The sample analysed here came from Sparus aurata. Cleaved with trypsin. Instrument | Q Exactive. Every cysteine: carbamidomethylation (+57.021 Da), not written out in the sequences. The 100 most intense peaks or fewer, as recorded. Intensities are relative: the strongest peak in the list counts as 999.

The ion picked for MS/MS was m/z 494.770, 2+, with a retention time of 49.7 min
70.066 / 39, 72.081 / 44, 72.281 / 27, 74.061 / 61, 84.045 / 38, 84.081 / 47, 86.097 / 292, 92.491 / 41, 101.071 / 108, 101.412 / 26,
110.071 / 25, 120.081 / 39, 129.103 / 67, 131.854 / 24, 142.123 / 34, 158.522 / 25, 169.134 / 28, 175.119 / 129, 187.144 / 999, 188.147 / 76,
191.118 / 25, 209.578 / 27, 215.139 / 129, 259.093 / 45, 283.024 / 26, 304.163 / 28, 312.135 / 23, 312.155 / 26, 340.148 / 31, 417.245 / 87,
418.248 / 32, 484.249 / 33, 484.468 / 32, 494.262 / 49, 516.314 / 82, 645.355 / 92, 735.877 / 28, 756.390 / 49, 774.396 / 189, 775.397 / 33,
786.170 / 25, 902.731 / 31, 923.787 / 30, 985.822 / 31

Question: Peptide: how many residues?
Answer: Its length is 8 residues.

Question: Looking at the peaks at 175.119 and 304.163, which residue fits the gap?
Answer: A gap of 129.044 fits glutamate (E), residue mass 129.043.

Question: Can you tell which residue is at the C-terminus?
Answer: The residue is arginine (R).

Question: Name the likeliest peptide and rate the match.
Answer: TIEEVIER (0.99)

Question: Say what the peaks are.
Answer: 72.081 = imm(V), 74.061 = a1, 84.045 = imm(E-H2O), 86.097 = imm(L/I), 175.119 = y1, 187.144 = a2, 188.147 = a2 M+1, 215.139 = b2, 259.093 = int EE, 304.163 = y2, 417.245 = y3, 418.248 = y3 M+1, 516.314 = y4, 645.355 = y5, 756.390 = y6-H2O, 774.396 = y6, 775.397 = y6 M+1

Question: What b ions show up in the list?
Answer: b2.